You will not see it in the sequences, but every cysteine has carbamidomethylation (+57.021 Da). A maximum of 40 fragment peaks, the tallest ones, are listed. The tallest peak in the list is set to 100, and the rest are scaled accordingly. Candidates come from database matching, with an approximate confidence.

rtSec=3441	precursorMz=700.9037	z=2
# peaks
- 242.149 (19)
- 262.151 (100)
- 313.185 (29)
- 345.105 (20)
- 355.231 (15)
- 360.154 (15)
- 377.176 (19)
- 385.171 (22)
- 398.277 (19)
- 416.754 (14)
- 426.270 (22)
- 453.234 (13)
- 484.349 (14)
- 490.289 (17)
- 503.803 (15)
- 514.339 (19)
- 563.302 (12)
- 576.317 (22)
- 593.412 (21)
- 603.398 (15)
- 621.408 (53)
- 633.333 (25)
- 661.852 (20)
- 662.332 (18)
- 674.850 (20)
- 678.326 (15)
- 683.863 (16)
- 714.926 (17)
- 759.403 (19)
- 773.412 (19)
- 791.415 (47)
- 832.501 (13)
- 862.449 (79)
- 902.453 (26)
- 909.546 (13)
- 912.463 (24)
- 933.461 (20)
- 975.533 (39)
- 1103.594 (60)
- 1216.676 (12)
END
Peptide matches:
* LALGALALDDTLSK | 99%
PTMs: none
Bonds covered: 8 of 13
Measured neutral mass: 1399.793 Da
What each peak is:
int ALG	242.15
int ALGA	313.19
b4	355.23
a5	398.28
b5	426.27
y5	563.30
y6	678.33
y7	791.42
y8	862.45
y9	975.53
y11	1103.59
y12	1216.68

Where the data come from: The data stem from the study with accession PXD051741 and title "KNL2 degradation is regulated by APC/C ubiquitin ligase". The biological material was derived from Arabidopsis thaliana. The study asks how the kinetochore protein KNL2 is degraded in Arabidopsis and tests the role of the APC/C ubiquitin ligase. Tagged KNL2 was affinity-purified from Arabidopsis suspension cells, and the co-purified proteins were identified by gel-based LC-MS/MS to find interaction partners, including ubiquitin-pathway proteins. Conditions of this sample: extract: IgG bead affinity purification, in-gel tryptic digest. Proteolysis: trypsin. Spectra from maXis.